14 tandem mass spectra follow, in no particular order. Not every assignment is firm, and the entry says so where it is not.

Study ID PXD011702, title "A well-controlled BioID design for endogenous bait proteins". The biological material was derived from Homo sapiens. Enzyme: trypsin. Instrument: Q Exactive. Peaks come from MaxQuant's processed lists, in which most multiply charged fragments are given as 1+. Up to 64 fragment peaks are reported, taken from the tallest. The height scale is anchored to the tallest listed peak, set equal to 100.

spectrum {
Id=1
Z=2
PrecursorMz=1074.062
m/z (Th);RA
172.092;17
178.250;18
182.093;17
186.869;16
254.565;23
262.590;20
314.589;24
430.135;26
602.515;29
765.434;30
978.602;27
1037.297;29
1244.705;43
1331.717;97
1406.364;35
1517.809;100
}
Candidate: SVQSDIWSMGLSLVELAVGR
Estimated probability: 60%
Other candidates: other (40%)
Neutral mass: 2146.109 Da
Peak identities: y(12) (1244.705), y(13) +S (1331.717), y(14) +W (1517.809)

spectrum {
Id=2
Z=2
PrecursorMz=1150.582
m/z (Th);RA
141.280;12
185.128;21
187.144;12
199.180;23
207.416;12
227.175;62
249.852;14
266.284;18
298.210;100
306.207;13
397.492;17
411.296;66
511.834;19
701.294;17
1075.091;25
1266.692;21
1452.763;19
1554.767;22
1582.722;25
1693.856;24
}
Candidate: LIALLANGEFHSGEQLGETLGM
Estimated probability: 60%
Other candidates: other (40%)
Neutral mass: 2299.149 Da
Peak identities: b(2) +LI (227.175), b(3) +A (298.210), b(4) +L (411.296), b(12) (1266.692), b(14) +GE (1452.763), a(2) (199.180), IA internal (185.128)

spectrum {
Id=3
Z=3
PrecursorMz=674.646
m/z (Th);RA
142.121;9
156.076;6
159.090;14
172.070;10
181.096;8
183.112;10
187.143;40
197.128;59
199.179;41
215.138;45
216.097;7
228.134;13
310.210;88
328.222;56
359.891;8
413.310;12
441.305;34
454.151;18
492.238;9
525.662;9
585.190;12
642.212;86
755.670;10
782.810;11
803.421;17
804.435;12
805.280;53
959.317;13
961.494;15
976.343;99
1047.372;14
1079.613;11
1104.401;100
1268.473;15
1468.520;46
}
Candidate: ITLIIGGSYGAGNYGMC[Cysteinyl]GR
Estimated probability: 85%
Other candidates: other (15%)
Neutral mass: 2020.916 Da
Peak identities: y(3) +C[Cysteinyl]GR (454.151), y(4) +M (585.190), y(5) +G (642.212), y(6) +Y (805.280), y(8) +GN (976.343), y(9) +A (1047.372), y(10) +G (1104.401), y(14) (1468.520), b(2) +IT (215.138), b(3) +L (328.222), b(4) +I (441.305), y(8)-NH3 (959.317), b(2)-H2O (197.128), b(3)-H2O (310.210), a(2) (187.143), a(4) (413.310), GN internal (172.070), IGG internal (228.134)

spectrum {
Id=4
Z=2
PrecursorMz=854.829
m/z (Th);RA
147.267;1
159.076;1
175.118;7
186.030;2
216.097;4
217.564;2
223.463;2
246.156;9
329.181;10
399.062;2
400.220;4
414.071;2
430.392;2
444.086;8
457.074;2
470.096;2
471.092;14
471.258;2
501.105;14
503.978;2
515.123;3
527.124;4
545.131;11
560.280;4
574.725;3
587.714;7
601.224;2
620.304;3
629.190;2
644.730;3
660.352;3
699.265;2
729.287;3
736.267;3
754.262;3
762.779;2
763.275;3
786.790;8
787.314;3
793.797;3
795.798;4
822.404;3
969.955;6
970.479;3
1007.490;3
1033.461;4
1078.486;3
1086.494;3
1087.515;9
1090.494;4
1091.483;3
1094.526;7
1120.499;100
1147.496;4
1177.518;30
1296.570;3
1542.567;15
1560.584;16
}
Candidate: no reliable match
Neutral mass: 1707.643 Da

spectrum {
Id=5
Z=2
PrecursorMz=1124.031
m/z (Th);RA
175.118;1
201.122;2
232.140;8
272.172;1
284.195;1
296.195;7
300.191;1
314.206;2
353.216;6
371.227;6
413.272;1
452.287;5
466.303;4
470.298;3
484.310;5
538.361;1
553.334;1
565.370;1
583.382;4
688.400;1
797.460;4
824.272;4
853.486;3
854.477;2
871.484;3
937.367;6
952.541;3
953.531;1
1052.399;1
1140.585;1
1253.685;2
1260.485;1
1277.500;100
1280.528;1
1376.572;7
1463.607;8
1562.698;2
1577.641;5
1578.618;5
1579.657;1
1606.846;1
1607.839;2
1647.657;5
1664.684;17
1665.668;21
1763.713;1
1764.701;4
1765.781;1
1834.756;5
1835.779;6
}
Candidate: LSLVAVSNSVPQDICCM[Oxidation]AAD[Dehydrated]GR
Estimated probability: 80%
Other candidates: other (20%)
Neutral mass: 2246.047 Da
Peak identities: y(1) +R (175.118), y(2) +G (232.140), y(8) (824.272), y(9) +I (937.367), y(10) +D (1052.399), y(12) +PQ (1277.500), y(13) +V (1376.572), y(14) +S (1463.607), y(15) +N (1577.641), y(16) +S (1664.684), y(18) +AV (1834.756), b(2) +LS (201.122), b(3) +L (314.206), b(4) +V (413.272), b(5) +A (484.310), b(6) +V (583.382), b(9) +SNS (871.484), y(12)-NH3 (1260.485), y(16)-NH3 (1647.657), b(3)-H2O (296.195), b(5)-H2O (466.303), b(6)-H2O (565.370), b(9)-H2O (853.486), b(10)-H2O (952.541), b(10)-NH3 (953.531), LVA internal (284.195), SLV internal (300.191), SLVA internal (371.227)

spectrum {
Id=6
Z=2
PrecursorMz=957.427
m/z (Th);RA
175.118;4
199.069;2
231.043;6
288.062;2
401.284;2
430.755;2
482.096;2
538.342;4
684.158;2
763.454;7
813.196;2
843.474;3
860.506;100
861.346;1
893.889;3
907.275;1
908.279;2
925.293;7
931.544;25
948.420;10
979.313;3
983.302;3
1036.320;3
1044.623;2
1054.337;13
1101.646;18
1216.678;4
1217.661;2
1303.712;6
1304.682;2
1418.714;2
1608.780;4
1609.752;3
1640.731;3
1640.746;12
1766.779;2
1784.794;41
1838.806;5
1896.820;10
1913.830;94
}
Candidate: C[Glutathione]SDSDGLAPPQHLIR
Estimated probability: 85%
Other candidates: other (15%)
Neutral mass: 1912.839 Da
Peak identities: y(1) +R (175.118), y(3) +LI (401.284), y(4) +H (538.342), y(6) +PQ (763.454), y(7) +P (860.506), y(7)(2+) (430.755), y(8) +A (931.544), y(9) +L (1044.623), y(10) +G (1101.646), y(11) +D (1216.678), y(12) +S (1303.712), b(5) (813.196), b(7) +GL (983.302), b(8) +A (1054.337), y(7)-NH3 (843.474), b(8)-H2O (1036.320), p-H2O(2+) (948.420), p (1913.830)

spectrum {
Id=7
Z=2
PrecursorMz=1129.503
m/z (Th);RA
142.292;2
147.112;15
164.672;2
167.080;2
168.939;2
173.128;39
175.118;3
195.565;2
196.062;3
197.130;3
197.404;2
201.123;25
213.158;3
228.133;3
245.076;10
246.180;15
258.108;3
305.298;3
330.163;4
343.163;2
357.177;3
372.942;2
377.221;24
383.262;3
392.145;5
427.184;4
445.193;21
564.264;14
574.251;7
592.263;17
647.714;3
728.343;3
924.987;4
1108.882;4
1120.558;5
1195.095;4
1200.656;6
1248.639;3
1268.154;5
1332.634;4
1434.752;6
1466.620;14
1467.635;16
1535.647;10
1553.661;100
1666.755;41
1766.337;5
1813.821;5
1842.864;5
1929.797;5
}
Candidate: SIEDFISCLD[Dehydrated]SAAEACDIM[Oxidation]VK
Estimated probability: 15%
Other candidates: SIEDFISCLDSAAEACD[Dehydrated]IM[Oxidation]VK (15%); other (70%)
Neutral mass: 2256.991 Da
Peak identities (top candidate): y(1) +K (147.112), y(2) +V (246.180), y(14) (1466.620), y(15) +S (1553.661), y(16) +I (1666.755), y(17) +F (1813.821), b(2) +SI (201.123), b(3) +E (330.163), b(4) +D (445.193), b(5) +F (592.263), y(15)-H2O (1535.647), b(4)-H2O (427.184), b(5)-H2O (574.251), a(2) (173.128), a(5) (564.264), ED internal (245.076), AAEA internal (343.163), EDF internal (392.145), y(14)+i (1467.635)

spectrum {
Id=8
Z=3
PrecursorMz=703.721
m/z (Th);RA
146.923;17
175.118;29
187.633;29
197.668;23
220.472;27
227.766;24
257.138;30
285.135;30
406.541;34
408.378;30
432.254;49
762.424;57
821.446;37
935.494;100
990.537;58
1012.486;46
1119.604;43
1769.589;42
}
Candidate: HFPGPLLVELANEFISAVR
Estimated probability: 90%
Neutral mass: 2108.141 Da
Peak identities: y(1) +R (175.118), y(4) +SAV (432.254), y(7) +EFI (821.446), y(8) +N (935.494), y(10) +LA (1119.604), b(2) +HF (285.135), b(7) (762.424), b(9) +VE (990.537), a(2) (257.138)

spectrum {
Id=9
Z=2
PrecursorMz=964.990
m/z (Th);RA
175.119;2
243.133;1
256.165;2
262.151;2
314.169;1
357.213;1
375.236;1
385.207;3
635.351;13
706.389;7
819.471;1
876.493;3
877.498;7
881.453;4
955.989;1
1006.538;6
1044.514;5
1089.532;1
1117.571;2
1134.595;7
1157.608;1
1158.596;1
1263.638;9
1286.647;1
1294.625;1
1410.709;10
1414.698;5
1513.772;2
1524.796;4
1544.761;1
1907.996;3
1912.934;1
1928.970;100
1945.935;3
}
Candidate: AALELFEQEGLAPYLSR with a sodium ion in place of a proton (+21.982 Da); the site is not settled
Estimated probability: 90%
Neutral mass: 1927.965 Da
Peak identities: y(1) +R (175.119), y(2) +S (262.151), y(3) +L (375.236), y(5) +PY (635.351), y(6) +A (706.389), y(7) +L (819.471), y(8) +G (876.493), y(13) (1544.761), b(3) +AAL (256.165), b(4) +E (385.207), b(12) (1294.625), a(4) (357.213), p-H2O(2+) (955.989), p (1928.970)

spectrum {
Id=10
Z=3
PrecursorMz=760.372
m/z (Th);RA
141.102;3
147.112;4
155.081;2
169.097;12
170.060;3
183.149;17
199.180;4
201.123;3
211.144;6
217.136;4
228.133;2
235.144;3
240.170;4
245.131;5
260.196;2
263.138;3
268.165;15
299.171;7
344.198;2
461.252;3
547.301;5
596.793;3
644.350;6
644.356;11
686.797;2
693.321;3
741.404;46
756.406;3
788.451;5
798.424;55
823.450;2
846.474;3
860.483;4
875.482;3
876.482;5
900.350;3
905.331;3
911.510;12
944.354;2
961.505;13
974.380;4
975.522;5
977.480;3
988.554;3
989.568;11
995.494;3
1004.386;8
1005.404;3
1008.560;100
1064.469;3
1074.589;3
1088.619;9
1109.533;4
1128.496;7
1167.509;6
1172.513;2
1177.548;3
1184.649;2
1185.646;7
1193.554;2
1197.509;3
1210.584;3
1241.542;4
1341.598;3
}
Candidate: ASPSPTDPVVPAVPIGPPPAGFR and an iron(III) ion in place of three protons (+52.911 Da), position not fixed by the fragments
Estimated probability: 40%
Other candidates: other (60%)
Neutral mass: 2278.094 Da
Peak identities: y(5) (547.301), y(6) +P (644.350), y(7) +P (741.404), y(8) +G (798.424), y(9) +I (911.510), y(10) +P (1008.560), b(10) (1004.386), a(3) (228.133), PA-CO internal (141.102), GP internal (155.081), PA internal (169.097), PI-CO internal (183.149), PI internal (211.144), VPA internal (268.165)

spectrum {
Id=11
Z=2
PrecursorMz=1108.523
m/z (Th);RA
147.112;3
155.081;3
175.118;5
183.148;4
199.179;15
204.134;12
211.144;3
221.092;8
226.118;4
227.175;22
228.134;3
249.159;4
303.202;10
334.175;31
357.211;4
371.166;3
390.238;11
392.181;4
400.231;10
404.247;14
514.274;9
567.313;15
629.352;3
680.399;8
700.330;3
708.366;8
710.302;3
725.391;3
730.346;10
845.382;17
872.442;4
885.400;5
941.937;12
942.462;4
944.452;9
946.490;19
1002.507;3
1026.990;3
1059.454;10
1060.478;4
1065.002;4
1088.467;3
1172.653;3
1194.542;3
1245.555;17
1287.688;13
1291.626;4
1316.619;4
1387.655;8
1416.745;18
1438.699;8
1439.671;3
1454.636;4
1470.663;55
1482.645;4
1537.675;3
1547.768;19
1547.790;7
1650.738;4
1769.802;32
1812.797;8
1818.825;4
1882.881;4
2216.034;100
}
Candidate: YGIIC[Cysteinyl]MEDLIHEIYTVGK
Estimated probability: 90%
Neutral mass: 2215.031 Da
Peak identities: y(1) +K (147.112), y(2) +G (204.134), y(3) +V (303.202), y(4) +T (404.247), y(5) +Y (567.313), y(6) +I (680.399), y(8) +HE (946.490), y(10) +LI (1172.653), y(11) +D (1287.688), y(12) +E (1416.745), y(13) +M (1547.768), y(14) +C[Cysteinyl] (1769.802), y(14)(2+) (885.400), y(15) +I (1882.881), y(15)(2+) (941.937), y(17)(2+) +GI (1026.990), b(2) +YG (221.092), b(3) +I (334.175), b(14) (1812.797), p (2216.034)

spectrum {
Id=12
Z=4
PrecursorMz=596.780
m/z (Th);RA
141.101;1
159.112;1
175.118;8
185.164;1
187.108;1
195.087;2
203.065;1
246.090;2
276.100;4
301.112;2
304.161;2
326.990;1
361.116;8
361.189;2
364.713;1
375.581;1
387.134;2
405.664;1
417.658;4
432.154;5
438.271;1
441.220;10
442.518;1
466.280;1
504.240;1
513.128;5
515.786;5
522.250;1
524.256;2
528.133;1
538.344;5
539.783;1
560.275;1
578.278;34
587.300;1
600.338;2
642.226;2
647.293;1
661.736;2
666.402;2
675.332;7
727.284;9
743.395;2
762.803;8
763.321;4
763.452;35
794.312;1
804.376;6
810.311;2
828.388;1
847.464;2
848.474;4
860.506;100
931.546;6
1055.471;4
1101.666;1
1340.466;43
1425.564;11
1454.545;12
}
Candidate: CPH[Oxidation]HERCSDSDGLAPPQHLIR
Estimated probability: 15%
Other candidates: CPHH[Oxidation]ERCSDSDGLAPPQHLIR (15%); CP[Oxidation]HHERCSDSDGLAPPQHLIR (10%); other (60%)
Neutral mass: 2383.091 Da
Peak identities (top candidate): y(1) +R (175.118), y(4) +HLI (538.344), y(5) +Q (666.402), y(6) +P (763.452), y(7) +P (860.506), y(8) +A (931.546), y(8)(2+) (466.280), y(10) +GL (1101.666), b(4)(2+) (246.090), b(11)(2+) (642.226), b(12) +G (1340.466), b(13)(2+) +L (727.284), b(14)(2+) +A (762.803), y(11)-NH3(2+) (600.338), b(12)-H2O(2+) (661.736), SD internal (203.065)

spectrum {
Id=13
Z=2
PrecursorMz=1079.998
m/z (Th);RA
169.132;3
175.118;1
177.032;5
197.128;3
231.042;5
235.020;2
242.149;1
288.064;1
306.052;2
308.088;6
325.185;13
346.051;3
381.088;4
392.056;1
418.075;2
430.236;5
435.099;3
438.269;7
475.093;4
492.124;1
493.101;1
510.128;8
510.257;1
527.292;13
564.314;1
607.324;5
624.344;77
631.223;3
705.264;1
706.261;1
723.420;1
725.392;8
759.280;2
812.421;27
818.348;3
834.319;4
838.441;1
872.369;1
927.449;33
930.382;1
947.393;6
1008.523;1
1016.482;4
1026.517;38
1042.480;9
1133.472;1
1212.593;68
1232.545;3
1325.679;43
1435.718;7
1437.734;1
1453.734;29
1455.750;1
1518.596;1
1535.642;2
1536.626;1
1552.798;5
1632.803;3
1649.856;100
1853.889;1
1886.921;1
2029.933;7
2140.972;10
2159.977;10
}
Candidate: TC[Glutathione]PVQLWVDSTPPPGTR
Estimated probability: 90%
Neutral mass: 2157.981 Da
Peak identities: y(1) +R (175.118), y(4) +PGT (430.236), y(5) +P (527.292), y(6) +P (624.344), y(7) +T (725.392), y(8) +S (812.421), y(9) +D (927.449), y(10) +V (1026.517), y(11) +W (1212.593), y(12) +L (1325.679), y(13) +Q (1453.734), y(14) +V (1552.798), y(15) +P (1649.856), b(2) +TC[Glutathione] (510.128), b(6) (947.393), b(7) +W (1133.472), b(8) +V (1232.545), b(11) +DST (1535.642), y(6)-NH3 (607.324), y(13)-H2O (1435.718), b(2)-H2O (492.124), PV-CO internal (169.132), PV internal (197.128), QL internal (242.149), PVQ internal (325.185), PVQL internal (438.269), PVQLWV internal (723.420)

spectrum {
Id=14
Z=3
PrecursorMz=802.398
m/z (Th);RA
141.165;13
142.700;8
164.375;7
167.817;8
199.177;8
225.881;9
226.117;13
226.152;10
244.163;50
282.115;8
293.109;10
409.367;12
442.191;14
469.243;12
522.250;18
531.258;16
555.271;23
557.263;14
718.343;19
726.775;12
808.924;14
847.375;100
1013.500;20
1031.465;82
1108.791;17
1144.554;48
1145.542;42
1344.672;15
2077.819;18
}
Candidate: SPQELYELTSLICE[Dehydrated]LM[Oxidation]PCLPK
Estimated probability: 35%
Other candidates: other (65%)
Neutral mass: 2404.172 Da
Peak identities: y(2) +PK (244.163), y(9) (1031.465), y(10) +I (1144.554), y(12) +SL (1344.672), b(4) (442.191), b(5) +L (555.271), b(6) +Y (718.343), b(7) +E (847.375), y(2)-H2O (226.152), PQ internal (226.117)